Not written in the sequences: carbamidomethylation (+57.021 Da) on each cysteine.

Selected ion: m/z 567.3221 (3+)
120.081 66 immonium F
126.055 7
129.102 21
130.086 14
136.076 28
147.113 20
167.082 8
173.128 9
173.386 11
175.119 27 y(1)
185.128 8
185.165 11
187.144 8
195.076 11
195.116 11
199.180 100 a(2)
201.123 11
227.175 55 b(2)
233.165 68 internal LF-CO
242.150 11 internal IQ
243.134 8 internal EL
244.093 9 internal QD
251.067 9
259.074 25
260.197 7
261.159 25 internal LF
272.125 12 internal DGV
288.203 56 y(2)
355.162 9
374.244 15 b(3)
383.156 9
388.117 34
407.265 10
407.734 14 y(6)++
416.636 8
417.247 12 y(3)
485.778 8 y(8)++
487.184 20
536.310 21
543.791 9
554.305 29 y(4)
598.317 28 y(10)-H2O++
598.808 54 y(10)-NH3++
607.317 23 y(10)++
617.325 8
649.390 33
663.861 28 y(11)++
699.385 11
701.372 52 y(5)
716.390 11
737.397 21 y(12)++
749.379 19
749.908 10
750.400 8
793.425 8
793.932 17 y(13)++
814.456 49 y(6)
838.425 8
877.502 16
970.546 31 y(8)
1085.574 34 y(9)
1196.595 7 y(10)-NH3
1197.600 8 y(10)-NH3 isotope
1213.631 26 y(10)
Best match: ILFIQDGVIFHELR
Conf.: 0.99
Monoisotopic mass: 1698.9457 Da; Precursor mass error: -0.7 ppm; Intensity explained: 65%; Backbone bonds with an ion: 12 of 13; Precursor neutral mass: 1698.944 Da

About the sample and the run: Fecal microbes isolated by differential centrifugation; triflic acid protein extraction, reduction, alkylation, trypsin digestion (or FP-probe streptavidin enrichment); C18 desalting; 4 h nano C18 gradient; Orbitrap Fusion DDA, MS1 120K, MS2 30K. The sample: organism: human gut microbiota; material: fecal microbes (stool). enzyme=trypsin. Measured on Orbitrap Fusion (HCD).